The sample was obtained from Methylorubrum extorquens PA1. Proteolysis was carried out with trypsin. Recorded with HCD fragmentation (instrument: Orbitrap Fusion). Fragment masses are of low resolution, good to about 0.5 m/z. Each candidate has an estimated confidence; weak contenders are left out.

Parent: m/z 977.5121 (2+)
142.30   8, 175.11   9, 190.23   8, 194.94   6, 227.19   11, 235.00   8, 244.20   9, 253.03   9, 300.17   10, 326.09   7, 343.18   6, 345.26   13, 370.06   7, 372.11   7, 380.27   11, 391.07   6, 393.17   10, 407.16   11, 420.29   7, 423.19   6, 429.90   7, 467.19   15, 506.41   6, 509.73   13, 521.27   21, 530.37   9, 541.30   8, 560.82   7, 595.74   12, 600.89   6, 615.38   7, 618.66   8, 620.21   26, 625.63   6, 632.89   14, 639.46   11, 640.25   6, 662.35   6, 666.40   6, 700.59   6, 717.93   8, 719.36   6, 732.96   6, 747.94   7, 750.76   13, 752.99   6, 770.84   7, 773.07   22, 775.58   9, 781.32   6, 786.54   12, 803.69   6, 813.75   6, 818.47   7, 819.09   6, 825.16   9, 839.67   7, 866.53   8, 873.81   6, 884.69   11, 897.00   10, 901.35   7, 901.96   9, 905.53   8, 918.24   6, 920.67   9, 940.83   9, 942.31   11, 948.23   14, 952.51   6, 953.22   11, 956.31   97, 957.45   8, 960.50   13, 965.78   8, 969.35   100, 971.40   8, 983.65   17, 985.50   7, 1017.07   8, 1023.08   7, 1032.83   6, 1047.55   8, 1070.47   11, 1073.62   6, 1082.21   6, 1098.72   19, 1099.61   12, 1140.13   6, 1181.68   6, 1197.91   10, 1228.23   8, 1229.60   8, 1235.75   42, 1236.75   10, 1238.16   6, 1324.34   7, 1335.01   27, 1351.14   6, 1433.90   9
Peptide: (carb)-AYDQVVHDVALQNLAVR (fairly confident)
Molecular formula: C85H136N26O27
Calculated monoisotopic mass: 1953.0068 Da
Mass error: +1.4 ppm
Intensity explained: 22%
Backbone bonds with an ion: 11 of 16
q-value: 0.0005
From protein: 1-deoxy-D-xylulose-5-phosphate synthase (dxs, A0A2N9ATQ0)
Residues: 414-430
Organism: Methylorubrum extorquens
Observed mass: 1953.010 Da
Residues whose order the peaks leave open: Y2-D3, A10-L11, Q12-L14, A15-V16
Annotated peaks: 175.11 y1, 345.26 y3, 393.17 b3, 521.27 b4, 620.21 b5, 700.59 y6, 719.36 b6, 866.53 y8-H2O, 884.69 y8, 920.67 y16++, 971.40 b8, 983.65 y9, 1070.47 b9, 1098.72 y10, 1099.61 y10 iso1, 1235.75 y11, 1236.75 y11 iso1, 1433.90 y13